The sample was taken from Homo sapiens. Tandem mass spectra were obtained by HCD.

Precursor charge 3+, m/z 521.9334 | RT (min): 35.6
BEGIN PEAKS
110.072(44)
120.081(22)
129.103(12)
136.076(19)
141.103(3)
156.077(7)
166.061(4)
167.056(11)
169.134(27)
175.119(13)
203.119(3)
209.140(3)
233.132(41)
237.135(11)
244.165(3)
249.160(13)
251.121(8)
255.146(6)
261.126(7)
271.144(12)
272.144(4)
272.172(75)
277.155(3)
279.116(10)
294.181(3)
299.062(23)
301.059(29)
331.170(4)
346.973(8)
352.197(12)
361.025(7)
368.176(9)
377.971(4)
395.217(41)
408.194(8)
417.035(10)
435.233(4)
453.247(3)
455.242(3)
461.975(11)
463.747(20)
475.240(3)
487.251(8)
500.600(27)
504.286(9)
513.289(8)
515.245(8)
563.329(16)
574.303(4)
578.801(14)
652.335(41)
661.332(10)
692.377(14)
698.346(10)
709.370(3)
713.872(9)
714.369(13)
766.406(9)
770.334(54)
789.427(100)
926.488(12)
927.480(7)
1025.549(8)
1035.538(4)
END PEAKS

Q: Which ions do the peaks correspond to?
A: {"244.165": "y_2 +PK", "563.329": "y_4 +YR", "692.377": "y_5 +E", "789.427": "y_6 +P", "395.217": "y_6^2", "926.488": "y_7 +H", "463.747": "y_7^2", "1025.549": "y_8 +V", "513.289": "y_8^2", "578.801": "y_9^2 +M", "652.335": "y_10^2 +F", "261.126": "b_2 +M(ox)L", "408.194": "b_3 +F", "129.103": "y_1-18", "475.240": "b_4-64", "574.303": "b_5-64", "233.132": "a_2", "500.600": "prec-64^3", "209.140": "internal VH-28", "237.135": "internal VH", "251.121": "internal FM-28", "279.116": "internal FM", "368.176": "internal MVH", "515.245": "internal FMVH", "110.072": "H immonium", "120.081": "F immonium", "136.076": "Y immonium"}

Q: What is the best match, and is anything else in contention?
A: {"M(ox)LFMVHPEYRPK": "confident, 99%"}

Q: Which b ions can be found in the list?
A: b2 and b3.

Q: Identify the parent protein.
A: Casein kinase II subunit beta (CSNK2B, P67870), residues 166 to 177.

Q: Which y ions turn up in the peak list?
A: y2, y4, y5, y6, y7, y8, y9 and y10.